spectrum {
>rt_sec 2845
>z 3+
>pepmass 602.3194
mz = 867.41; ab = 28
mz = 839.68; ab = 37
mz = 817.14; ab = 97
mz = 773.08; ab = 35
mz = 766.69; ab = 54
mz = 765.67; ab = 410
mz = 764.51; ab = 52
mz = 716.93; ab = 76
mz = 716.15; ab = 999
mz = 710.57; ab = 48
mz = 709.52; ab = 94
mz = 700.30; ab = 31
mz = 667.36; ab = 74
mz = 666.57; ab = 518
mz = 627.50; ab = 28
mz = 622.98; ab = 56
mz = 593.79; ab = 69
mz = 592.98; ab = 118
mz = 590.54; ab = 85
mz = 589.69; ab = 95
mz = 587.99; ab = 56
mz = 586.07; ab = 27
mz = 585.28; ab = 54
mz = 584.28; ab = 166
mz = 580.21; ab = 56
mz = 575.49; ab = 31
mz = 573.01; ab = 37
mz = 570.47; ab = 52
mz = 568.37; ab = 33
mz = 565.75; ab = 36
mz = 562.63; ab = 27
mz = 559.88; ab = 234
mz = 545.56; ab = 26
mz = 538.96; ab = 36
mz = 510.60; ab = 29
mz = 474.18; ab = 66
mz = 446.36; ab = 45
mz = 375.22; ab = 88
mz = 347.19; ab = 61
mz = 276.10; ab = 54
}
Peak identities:
- 276.10: b3
- 375.22: b4
- 474.18: b5
- 559.88: b11 2+ or y15 3+
- 622.98: y11 2+
- 666.57: y12 2+
- 716.15: y13 2+
- 765.67: y14 2+
- 867.41: y16 2+
Interpretation: AGFVVSDSNIKPDNTLK
Conf.: firm
Elemental formula: C79H129N21O27 | Calculated monoisotopic mass: 1803.9367 Da | Precursor error: -0.2 ppm | Share of listed intensity explained: 58% | Bonds covered: 5 of 16 | Measured neutral mass: 1803.936 Da | Order taken from the database: G2-F3, D7-K17

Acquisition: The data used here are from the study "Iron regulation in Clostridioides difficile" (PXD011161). This sample is of Clostridioides difficile 050-P50-2011 origin. Recorded for this sample: material: cells (cytoplasmic proteome); genotype: wild type; treatment: low iron; dose: 0.2 µM iron; time: exponential growth phase; medium: Clostridium difficile minimal medium (CDMM). The digesting enzyme was trypsin. For these measurements the instrument was LTQ Orbitrap Elite and fragmentation was done by CID. Expect fragment mass errors of up to 0.5 m/z.